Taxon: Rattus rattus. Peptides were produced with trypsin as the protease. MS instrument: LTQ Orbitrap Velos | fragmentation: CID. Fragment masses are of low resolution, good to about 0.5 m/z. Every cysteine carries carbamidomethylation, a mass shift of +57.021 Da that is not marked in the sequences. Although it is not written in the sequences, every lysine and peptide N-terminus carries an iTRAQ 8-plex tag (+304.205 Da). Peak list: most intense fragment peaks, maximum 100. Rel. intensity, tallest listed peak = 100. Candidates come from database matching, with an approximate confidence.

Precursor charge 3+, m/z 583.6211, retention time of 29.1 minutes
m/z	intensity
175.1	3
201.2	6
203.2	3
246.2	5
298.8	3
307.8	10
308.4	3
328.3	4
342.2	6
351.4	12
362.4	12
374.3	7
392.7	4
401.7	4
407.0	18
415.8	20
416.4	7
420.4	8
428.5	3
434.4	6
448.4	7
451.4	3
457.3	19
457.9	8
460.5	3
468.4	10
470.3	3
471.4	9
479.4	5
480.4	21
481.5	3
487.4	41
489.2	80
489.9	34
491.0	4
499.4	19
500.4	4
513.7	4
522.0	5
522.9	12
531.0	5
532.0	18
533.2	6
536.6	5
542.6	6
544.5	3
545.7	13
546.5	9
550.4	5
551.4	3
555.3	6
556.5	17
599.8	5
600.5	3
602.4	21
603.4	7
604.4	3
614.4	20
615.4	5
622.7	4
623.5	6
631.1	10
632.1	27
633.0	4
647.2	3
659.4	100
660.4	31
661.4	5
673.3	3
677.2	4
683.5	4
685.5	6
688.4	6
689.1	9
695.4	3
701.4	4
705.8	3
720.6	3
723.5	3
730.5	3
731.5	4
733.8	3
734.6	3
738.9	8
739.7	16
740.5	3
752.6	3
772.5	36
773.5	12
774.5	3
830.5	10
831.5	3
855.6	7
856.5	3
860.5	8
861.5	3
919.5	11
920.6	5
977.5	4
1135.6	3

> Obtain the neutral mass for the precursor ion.
It comes to 1747.841 Da, via (m/z − 1.00728) × 3.

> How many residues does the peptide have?
Its length is 13 residues.

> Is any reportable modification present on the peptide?
Yes, the peptide has oxidation on M6.

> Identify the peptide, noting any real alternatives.
GHDSEM[Oxidation]IGDLQAR (99%)

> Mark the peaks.
175.1 -> y(1), 246.2 -> y(2), 307.8 -> b(3)++, 351.4 -> b(4)++, 362.4 -> b(1), 374.3 -> y(3), 415.8 -> b(5)++, 471.4 -> a(2), 480.4 -> b(6)-H2O++, 487.4 -> y(4), 489.2 -> b(6)++, 499.4 -> b(2), 500.4 -> b(2) M+1, 545.7 -> b(7)++, 602.4 -> y(5), 603.4 -> y(5) M+1, 614.4 -> b(3), 615.4 -> b(3) M+1, 632.1 -> b(9)++, 659.4 -> y(6), 660.4 -> y(6) M+1, 688.4 -> b(10)++, 701.4 -> b(4), 772.5 -> y(7), 773.5 -> y(7) M+1, 830.5 -> b(5), 831.5 -> b(5) M+1, 919.5 -> y(8), 920.6 -> y(8) M+1, 977.5 -> b(6), 1135.6 -> y(10)

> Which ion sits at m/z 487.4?
The peak at m/z 487.4 is y(4): the last 4 residues (LQAR), charge 1+.

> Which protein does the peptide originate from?
Rho-associated protein kinase 1 (Rock1, Q63644, Rattus norvegicus), residues 618 to 630.

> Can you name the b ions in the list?
b1, b2, b3, b4, b5, b6, b7, b9 and b10.

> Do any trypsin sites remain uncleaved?
No.